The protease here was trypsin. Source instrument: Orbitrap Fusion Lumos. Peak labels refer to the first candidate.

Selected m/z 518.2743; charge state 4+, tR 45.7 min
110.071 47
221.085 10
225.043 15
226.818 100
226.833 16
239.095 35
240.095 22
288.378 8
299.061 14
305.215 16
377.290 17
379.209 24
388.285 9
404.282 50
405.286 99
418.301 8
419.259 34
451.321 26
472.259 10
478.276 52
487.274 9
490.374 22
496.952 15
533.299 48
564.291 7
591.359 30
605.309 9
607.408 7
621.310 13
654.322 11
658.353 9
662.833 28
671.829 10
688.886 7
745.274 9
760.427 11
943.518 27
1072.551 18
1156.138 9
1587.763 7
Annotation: Imm-H 110.071 | tag ion 305.215 | y3+ 379.209 | b1+ 419.259 | y9++ 472.259 | y4+ 478.276 | b2+ 533.299 | b7++ 564.291 | y5+ 591.359 | y11++ 605.309 | b9++ 621.310 | b10-H2O++ 662.833 | b10++ 671.829 | b4+ 760.427 | y9+ 943.518 | y10+ 1072.551
Ranking: {"(+304.21)-NNINTHEGGTHLVGFR": "firm"}
Modified residues: a TMTpro tag on the N-terminus | Chemical formula: C83[13C]7H141N27[15N]2O27 | Calculated mass: 2069.0727 Da | Bond coverage: 11 of 15 | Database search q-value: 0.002 | Source protein: DNA gyrase subunit B (gyrB, Q6MRR8) | Protein positions: 275-290 | Taxon: Bdellovibrio bacteriovorus | Precursor neutral mass: 2069.068 Da